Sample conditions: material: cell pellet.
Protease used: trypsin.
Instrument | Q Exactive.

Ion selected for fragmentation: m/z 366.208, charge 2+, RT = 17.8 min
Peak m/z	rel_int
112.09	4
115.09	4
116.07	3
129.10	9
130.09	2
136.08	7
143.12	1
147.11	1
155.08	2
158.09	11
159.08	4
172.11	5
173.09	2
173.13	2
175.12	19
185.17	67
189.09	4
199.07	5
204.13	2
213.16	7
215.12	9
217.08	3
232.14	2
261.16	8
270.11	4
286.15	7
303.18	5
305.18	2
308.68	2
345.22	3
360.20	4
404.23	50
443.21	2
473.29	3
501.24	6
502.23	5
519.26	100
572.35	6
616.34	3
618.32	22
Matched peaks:
519.26 → y5
185.17 → a2
404.23 → y4
618.32 → y6
175.12 → y1
158.09 → y1-NH3
215.12 → y2-NH3
213.16 → b2
286.15 → y3-NH3
501.24 → y5-H2O
303.18 → y3
502.23 → y5-NH3
199.07 → internal-DT-H2O
189.09 → internal-DT-CO
112.09 → Imm-R-NH3
217.08 → internal-DT
173.09 → internal-TA
155.08 → internal-TA-H2O
232.14 → y2
Potential peptides:
1) IVDTAGR (medium)
2) LVDTAGR (very low)